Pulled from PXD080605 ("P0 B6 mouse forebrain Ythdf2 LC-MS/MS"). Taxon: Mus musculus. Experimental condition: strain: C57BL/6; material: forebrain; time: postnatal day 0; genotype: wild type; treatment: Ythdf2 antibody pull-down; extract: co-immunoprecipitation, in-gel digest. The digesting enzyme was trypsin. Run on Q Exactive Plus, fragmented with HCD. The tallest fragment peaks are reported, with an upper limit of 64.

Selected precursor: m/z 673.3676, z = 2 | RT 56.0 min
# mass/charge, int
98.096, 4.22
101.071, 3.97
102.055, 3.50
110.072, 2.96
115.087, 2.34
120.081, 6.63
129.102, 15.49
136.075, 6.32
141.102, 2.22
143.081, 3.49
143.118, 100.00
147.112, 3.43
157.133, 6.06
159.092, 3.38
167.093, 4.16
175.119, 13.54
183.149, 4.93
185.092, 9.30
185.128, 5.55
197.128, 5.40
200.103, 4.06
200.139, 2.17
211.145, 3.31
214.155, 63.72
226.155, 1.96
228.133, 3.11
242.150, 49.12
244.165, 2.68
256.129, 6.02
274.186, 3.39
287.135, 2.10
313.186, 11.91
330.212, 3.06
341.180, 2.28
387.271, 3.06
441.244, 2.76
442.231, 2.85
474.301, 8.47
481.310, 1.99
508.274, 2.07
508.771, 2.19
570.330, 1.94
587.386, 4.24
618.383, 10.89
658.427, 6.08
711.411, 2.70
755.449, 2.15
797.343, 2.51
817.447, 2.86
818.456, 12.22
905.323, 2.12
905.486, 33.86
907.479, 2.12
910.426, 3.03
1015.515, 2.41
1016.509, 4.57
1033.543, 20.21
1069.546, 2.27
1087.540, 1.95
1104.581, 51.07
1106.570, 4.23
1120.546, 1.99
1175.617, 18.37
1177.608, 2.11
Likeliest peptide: [Carbamidomethyl]-LAAQSC[Carbamidomethyl]ALSLVR
Match confidence: likely
Other contenders: none in contention
Measured neutral mass: 1344.721 Da
Fragment annotation:
175.119 y1
274.186 y2
387.271 y3
474.301 y4
587.386 y5
658.427 y6
818.456 y7
905.486 y8
1033.543 y9
1104.581 y10
1175.617 y11
242.150 b2
313.186 b3
441.244 b4
1016.509 y9-NH3
508.274 y9-H2O²⁺
143.118 a1
214.155 a2
115.087 internal AA-CO
143.081 internal AA
157.133 internal AL-CO
185.128 internal AL
200.103 internal AQ
287.135 internal AQS
101.071 immonium Q
508.771 y9-H2O²⁺ isotope